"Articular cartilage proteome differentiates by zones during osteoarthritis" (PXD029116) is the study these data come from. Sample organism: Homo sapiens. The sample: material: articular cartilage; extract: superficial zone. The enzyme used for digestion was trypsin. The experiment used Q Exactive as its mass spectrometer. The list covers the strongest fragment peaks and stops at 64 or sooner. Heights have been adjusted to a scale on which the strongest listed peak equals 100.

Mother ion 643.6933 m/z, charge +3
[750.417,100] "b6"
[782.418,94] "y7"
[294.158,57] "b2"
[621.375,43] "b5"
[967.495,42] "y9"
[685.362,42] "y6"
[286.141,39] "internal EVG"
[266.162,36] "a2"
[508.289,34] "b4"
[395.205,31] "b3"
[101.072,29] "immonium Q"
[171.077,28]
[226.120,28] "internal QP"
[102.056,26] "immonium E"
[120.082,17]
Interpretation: [Carbamidomethyl]-HVTIIELVGQPPQEVGR
Estimated probability: 60%
Also possible: H[Carbamidomethyl]VTIIELVGQPPQEVGR (10%)
The peaks do not settle the modification site.
Measured neutral mass: 1928.058 Da